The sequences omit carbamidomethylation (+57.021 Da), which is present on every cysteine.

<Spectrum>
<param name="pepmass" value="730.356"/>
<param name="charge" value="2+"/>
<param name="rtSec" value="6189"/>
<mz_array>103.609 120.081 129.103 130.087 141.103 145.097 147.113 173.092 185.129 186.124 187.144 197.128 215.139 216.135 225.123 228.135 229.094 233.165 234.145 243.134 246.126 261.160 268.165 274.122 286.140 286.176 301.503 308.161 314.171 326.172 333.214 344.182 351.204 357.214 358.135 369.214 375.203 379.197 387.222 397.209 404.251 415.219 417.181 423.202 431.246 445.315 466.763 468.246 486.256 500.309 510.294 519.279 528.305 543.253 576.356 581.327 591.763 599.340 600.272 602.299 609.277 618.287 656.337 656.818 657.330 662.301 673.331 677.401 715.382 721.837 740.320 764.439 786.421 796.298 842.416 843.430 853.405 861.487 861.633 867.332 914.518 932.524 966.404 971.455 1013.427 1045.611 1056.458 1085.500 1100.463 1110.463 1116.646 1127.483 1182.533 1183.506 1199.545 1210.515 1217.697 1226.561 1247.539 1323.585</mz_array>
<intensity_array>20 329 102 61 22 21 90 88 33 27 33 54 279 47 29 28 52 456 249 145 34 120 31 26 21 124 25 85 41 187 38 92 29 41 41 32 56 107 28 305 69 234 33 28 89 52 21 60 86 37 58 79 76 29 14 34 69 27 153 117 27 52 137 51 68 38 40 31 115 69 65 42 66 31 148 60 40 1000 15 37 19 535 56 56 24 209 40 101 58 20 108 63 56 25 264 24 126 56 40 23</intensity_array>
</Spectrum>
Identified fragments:
147.113,y1+ +K
234.145,y2+ +S
333.214,y3+ +V
404.251,y4+ +A
519.279,y5+ +D
656.337,y6+ +H
842.416,y7+ +W
971.455,y8+ +E
1085.500,y9+ +N
543.253,y9++
1199.545,y10+ +N
600.272,y10++
656.818,y11++ +I
261.160,b2+ +FI
375.203,b3+ +N
618.287,b5+ +NE
1056.458,b8+ +WHD
1127.483,b9+ +A
1226.561,b10+ +V
129.103,y1-H2O+
130.087,y1-NH3+
216.135,y2-H2O+
387.222,y4-NH3+
591.763,y10-NH3++
1110.463,b9-NH3+
233.165,a2+
721.837,p-NH3++
286.140,DAV internal
358.135,NNE internal
423.202,HDAV internal
120.081,imm F
Assignment: FINNEWHDAVSK
Probability correct: 90%
Modifications: none | Molecular formula: C66H94N18O20 | Calculated mass: 1458.6892 Da | Neutral mass: 1458.697 Da | Cleavage: one end was not made by the enzyme | Order not shown by the fragments: none

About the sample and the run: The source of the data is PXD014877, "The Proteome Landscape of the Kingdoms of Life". Recorded for this sample: organism: Gallus gallus; fraction: high-pH fraction 7. The enzyme used for digestion was trypsin. Fragmentation was carried out by HCD, with Q Exactive as the instrument.